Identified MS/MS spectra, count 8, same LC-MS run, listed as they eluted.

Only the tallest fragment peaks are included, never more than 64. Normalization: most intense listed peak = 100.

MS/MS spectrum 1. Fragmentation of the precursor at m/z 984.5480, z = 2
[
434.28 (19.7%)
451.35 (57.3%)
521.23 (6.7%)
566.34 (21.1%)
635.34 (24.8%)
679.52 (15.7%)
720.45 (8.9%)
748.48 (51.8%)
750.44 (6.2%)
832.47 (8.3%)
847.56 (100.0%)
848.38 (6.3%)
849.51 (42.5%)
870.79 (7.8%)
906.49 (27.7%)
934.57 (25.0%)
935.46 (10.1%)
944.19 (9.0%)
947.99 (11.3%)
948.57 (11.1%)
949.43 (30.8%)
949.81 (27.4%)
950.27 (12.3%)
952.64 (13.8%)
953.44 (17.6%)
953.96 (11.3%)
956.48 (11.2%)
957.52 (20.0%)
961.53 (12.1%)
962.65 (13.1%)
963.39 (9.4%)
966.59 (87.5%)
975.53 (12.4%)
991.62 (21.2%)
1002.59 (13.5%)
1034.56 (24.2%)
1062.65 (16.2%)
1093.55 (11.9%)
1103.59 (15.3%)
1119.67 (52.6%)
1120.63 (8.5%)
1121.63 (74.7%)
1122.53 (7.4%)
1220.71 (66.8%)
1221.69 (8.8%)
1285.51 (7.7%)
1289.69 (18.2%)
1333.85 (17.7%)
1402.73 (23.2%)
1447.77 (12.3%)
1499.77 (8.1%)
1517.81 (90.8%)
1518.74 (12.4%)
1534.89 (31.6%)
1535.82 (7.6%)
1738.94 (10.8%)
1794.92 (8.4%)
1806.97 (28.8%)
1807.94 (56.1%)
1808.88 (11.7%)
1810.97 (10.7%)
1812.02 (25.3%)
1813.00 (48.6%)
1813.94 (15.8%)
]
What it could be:
1. (+304.21)-ESNITGAGSPALDK(+304.21) (99%)
Species: Streptomyces formicae
Peak labels: y1 = 451.35, y2 = 566.34, y3 = 679.52, y4 = 750.44, y5 = 847.56, y6 = 934.57, y7 = 991.62, y8 = 1062.65, y9 = 1119.67, y10 = 1220.71, y11 = 1333.85, y12 = 1447.77, y13 = 1534.89, b1 = 434.28, b2 = 521.23, b3 = 635.34, b4 = 748.48, b5 = 849.51, b6 = 906.49, b8 = 1034.56, b9 = 1121.63, b11 = 1289.69, b12 = 1402.73, b13 = 1517.81, b5-17 = 832.47, b9-18 = 1103.59, b13-18 = 1499.77, a4 = 720.45, p-18(2+) = 975.53, y5 M+1 = 848.38, y6 M+1 = 935.46, y9 M+1 = 1120.63, b9 M+1 = 1122.53, y10 M+1 = 1221.69, b13 M+1 = 1518.74, y13 M+1 = 1535.82

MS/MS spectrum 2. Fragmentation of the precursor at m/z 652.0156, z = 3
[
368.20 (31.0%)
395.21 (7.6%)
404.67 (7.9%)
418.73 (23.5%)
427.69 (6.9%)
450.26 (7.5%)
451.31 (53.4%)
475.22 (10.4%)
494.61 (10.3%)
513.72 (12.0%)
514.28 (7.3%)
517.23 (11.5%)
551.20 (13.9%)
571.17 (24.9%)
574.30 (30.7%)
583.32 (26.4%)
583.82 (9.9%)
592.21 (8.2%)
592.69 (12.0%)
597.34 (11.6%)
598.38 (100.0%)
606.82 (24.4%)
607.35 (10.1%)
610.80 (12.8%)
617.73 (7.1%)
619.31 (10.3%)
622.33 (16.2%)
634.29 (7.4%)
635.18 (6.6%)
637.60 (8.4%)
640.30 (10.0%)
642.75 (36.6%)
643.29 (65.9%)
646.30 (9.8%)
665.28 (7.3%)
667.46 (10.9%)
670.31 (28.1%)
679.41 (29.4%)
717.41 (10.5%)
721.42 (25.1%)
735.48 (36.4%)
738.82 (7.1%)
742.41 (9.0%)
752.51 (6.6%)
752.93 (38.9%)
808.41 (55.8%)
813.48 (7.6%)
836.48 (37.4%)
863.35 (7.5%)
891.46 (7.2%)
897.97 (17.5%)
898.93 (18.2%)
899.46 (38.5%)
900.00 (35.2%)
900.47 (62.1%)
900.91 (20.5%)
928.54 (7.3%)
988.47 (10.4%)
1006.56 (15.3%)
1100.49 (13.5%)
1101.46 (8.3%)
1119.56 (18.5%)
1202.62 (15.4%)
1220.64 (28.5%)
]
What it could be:
1. (+304.21)-PDLSHGDDAVAVNALR (90%)
Species: Streptomyces formicae
Peak labels: y6 = 643.29, y7 = 742.41, y8 = 813.48, y9 = 928.54, y11 = 1100.49, y11(2+) = 551.20, y12(2+) = 619.31, b2 = 517.23, b4 = 717.41, b5(2+) = 427.69, b8(2+) = 571.17, b9(2+) = 606.82, b5-18 = 836.48, p-18(3+) = 646.30, y11 M+1 = 1101.46

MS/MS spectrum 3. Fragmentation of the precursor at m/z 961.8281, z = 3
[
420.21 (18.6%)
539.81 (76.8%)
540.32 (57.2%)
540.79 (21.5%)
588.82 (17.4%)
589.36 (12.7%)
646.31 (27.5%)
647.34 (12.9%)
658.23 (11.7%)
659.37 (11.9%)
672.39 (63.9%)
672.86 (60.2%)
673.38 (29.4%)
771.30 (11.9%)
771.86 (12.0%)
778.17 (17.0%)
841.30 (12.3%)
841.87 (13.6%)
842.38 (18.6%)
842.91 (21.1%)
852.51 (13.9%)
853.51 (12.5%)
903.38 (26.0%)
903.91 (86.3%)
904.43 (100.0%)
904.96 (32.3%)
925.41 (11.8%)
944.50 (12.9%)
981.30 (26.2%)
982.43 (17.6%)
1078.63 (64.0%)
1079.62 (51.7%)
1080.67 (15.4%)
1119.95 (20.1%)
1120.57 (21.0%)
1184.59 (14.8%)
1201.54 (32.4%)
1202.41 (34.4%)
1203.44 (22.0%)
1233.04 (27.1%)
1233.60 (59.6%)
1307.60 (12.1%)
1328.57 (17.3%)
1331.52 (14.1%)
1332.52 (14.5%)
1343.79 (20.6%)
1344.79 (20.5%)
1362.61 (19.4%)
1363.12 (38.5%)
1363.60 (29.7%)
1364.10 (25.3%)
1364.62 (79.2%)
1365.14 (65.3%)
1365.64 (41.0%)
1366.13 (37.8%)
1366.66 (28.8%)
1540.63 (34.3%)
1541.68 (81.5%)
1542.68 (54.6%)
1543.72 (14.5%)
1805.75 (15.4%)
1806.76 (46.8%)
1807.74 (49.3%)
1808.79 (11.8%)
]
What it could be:
1. (+304.21)-DK(+304.21)PEPPAPLEGYGYDESSAPR (90%)
Species: Streptomyces formicae
Peak labels: y6 = 646.31, y9 = 981.30, y11 = 1201.54, y14 = 1540.63, y14(2+) = 771.30, y17 = 1805.75, y17(2+) = 903.91, y20(2+) = 1233.04, b1 = 420.21, b2 = 852.51, b4 = 1078.63, b4(2+) = 539.81, b5(2+) = 588.82, b7 = 1343.79, b7(2+) = 672.39, b10(2+) = 842.38, b15(2+) = 1119.95, b16(2+) or y11-17 = 1184.59, y6 M+1 = 647.34, y9 M+1 = 982.43, b4 M+1 = 1079.62, b7 M+1 = 1344.79

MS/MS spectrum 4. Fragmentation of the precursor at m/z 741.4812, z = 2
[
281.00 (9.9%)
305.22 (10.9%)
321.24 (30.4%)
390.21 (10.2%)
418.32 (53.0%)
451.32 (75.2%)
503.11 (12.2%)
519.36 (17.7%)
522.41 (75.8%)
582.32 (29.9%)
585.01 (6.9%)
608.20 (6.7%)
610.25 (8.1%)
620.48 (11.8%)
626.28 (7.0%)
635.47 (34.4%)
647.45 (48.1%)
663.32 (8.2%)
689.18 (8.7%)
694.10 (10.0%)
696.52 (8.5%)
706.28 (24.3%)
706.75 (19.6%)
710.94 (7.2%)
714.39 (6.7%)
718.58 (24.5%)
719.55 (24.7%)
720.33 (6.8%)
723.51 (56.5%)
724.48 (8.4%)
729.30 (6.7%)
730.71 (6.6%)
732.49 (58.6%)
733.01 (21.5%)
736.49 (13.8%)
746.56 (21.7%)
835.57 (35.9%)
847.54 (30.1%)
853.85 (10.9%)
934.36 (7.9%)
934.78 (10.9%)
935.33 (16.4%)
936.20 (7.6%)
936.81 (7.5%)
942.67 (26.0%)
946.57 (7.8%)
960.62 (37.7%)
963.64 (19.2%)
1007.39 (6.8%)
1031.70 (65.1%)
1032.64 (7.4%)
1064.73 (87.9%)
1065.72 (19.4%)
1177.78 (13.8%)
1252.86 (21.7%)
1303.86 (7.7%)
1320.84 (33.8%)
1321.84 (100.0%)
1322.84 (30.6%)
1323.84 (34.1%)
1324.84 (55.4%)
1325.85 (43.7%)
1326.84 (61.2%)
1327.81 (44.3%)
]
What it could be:
1. (+304.21)-LTQVTLAK(+304.21) (99%)
Species: Streptomyces formicae
Peak labels: y1 = 451.32, y2 = 522.41, y3 = 635.47, y4 = 736.49, y5 = 835.57, y6 = 963.64, y7 = 1064.73, b1 = 418.32, b2 = 519.36, b3 = 647.45, b4 = 746.56, b5 = 847.54, b6 = 960.62, b7 = 1031.70, y4-17 = 719.55, y6-17 = 946.57, b6-18 = 942.67, a1 = 390.21, y4-18 or a4 = 718.58, p-18(2+) = 732.49, b7 M+1 = 1032.64, y7 M+1 = 1065.72

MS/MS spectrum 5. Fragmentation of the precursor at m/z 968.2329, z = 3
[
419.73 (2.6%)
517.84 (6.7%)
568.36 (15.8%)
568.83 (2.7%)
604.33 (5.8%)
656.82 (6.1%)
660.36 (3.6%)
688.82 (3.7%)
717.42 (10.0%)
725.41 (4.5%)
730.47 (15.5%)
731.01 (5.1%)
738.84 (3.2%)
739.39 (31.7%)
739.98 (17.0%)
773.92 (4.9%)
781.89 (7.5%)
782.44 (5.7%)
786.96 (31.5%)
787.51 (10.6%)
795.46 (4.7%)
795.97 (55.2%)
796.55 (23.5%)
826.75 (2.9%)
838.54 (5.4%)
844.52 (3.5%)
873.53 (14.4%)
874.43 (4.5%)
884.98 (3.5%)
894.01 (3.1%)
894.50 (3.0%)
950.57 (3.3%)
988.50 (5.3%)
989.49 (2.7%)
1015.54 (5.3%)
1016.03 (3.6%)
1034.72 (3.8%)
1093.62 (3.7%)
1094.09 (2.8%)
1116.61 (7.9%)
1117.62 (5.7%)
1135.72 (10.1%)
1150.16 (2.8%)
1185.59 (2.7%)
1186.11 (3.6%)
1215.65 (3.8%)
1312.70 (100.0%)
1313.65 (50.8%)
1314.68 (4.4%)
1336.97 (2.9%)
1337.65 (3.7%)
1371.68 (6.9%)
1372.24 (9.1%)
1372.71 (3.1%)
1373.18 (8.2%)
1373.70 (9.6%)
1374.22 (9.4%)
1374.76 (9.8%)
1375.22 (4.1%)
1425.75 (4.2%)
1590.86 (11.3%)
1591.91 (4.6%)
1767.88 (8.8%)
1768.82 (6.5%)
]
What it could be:
1. (+304.21)-TK(+304.21)PVTPSGTIPVQDGVLAVTSAR (99%)
Species: Streptomyces formicae
Peak labels: y6 = 604.33, y7 = 717.42, y9 = 873.53, y10 = 988.50, y11 = 1116.61, y12 = 1215.65, y13 = 1312.70, y13(2+) = 656.82, y14 = 1425.75, y18 = 1767.88, b2 = 838.54, b2(2+) = 419.73, b4 = 1034.72, b4(2+) = 517.84, b5 = 1135.72, b5(2+) = 568.36, b7(2+) = 660.36, b9(2+) = 739.39, b10 = 1590.86, b10(2+) = 795.97, b11(2+) = 844.52, b12(2+) = 894.01, b14(2+) = 1015.54, b16(2+) = 1093.62, b17(2+) = 1150.16, b9-18(2+) = 730.47, b10-18(2+) = 786.96, y9 M+1 = 874.43, y10 M+1 = 989.49, y13 M+1 = 1313.65, b10 M+1 = 1591.91, y18 M+1 = 1768.82

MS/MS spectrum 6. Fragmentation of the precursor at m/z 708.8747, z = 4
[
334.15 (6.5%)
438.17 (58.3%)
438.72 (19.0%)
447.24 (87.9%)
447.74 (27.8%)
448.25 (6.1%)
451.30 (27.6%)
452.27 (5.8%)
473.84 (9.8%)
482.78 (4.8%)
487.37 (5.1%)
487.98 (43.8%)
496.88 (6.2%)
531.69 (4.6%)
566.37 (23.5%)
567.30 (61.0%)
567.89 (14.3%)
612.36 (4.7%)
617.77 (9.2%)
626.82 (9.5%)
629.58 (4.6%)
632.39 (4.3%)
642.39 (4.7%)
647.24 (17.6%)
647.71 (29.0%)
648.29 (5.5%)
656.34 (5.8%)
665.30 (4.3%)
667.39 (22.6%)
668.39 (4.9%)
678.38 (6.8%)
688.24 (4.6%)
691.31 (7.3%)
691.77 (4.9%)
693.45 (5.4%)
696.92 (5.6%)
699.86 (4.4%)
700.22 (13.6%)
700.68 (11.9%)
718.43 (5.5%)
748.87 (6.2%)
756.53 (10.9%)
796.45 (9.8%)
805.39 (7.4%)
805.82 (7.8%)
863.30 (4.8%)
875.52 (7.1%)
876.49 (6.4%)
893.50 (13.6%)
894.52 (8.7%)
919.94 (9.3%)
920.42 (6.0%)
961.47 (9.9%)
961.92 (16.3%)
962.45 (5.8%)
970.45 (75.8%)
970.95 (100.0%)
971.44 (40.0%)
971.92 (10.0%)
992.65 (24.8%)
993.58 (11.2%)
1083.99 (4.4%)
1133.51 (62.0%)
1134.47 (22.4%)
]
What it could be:
1. (+304.21)-QLLWQHIAEWNDTPETDK(+304.21) (99%)
Species: Streptomyces formicae
Peak labels: y1 = 451.30, y2 = 566.37, y3 = 667.39, y4 = 796.45, y5 = 893.50, y5(2+) = 447.24, b12(2+) = 919.94, b13(2+) = 970.95, y5-18 = 875.52, b3-17 = 642.39, b13-18(2+) = 961.47, y1 M+1 = 452.27, y3 M+1 = 668.39, y5 M+1 = 894.52

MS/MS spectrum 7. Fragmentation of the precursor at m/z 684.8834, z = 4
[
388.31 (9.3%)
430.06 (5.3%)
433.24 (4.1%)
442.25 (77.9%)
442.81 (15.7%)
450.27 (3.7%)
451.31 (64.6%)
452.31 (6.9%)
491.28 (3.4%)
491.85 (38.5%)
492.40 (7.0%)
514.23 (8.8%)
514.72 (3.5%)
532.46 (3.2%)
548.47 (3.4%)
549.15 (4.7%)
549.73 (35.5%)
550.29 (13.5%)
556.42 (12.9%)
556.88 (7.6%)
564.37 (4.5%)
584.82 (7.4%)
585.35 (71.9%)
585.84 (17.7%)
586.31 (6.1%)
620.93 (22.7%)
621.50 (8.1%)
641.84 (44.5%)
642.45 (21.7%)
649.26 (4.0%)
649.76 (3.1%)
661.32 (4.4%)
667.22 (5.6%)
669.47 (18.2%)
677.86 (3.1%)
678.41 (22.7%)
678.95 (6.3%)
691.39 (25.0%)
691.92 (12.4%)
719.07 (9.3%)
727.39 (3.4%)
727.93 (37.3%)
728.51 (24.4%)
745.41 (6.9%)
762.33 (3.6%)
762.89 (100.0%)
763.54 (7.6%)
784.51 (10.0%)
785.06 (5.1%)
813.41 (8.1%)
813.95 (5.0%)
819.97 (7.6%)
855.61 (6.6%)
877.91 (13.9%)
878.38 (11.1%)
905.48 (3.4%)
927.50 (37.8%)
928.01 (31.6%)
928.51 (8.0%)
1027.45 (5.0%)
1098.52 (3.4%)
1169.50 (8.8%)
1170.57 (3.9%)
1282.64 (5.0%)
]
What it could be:
1. (+304.21)-DYSEEVAALVDEEVK(+304.21)K(+304.21) (99%)
Species: Streptomyces formicae
Peak labels: y1 = 451.31, y2(2+) = 442.25, y3(2+) = 491.85, y4(2+) = 556.42, y5(2+) = 620.93, y6(2+) = 678.41, y7(2+) = 727.93, y8(2+) = 784.51, y9(2+) = 819.97, y10(2+) = 855.61, b6 = 1027.45, b6(2+) = 514.23, b7 = 1098.52, b7(2+) = 549.73, b8 = 1169.50, b8(2+) = 585.35, b9 = 1282.64, b9(2+) = 641.84, b10(2+) = 691.39, b12(2+) = 813.41, b13(2+) = 877.91, b14(2+) = 927.50, y1 M+1 = 452.31, b8 M+1 = 1170.57

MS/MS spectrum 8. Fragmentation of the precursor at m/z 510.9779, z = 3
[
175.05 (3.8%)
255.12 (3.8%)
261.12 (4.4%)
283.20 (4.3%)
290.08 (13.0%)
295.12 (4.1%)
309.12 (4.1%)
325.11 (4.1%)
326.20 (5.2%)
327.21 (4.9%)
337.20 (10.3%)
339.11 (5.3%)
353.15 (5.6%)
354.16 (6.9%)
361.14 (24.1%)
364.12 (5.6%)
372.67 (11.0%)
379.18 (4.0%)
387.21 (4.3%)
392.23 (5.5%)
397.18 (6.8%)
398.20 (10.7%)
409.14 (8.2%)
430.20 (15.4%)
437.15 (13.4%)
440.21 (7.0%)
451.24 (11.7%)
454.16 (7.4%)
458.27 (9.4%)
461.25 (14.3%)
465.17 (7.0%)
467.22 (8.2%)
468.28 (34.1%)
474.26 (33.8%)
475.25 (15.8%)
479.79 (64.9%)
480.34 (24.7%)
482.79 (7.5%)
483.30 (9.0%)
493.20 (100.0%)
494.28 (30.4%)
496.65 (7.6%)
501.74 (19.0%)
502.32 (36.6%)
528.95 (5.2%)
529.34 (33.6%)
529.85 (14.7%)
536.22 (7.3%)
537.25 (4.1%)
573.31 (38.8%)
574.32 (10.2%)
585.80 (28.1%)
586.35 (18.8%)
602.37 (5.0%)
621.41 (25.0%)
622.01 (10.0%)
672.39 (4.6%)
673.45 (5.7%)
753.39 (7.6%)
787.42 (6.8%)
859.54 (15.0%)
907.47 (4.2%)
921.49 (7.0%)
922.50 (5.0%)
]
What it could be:
1. (+304.21)-LLAAADVVIADR (99%)
Species: Streptomyces formicae
Peak labels: y1 = 175.05, y2 = 290.08, y3 = 361.14, y4 = 474.26, y5 = 573.31, y6 = 672.39, y7 = 787.42, y9(2+) = 465.17, b3 = 602.37, b4 = 673.45, b6 = 859.54, b7(2+) = 479.79, b8(2+) = 529.34, b9(2+) = 585.80, b10(2+) = 621.41, y6(2+) or b4(2+) = 337.20, b6(2+) or y8(2+) = 430.20, y5 M+1 = 574.32

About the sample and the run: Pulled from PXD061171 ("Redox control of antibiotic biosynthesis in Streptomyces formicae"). The origin of the sample is Streptomyces formicae. Protein digestion was performed with trypsin. Acquired on Orbitrap Eclipse with CID. Fragments were measured at unit resolution, so match them within 0.5 m/z.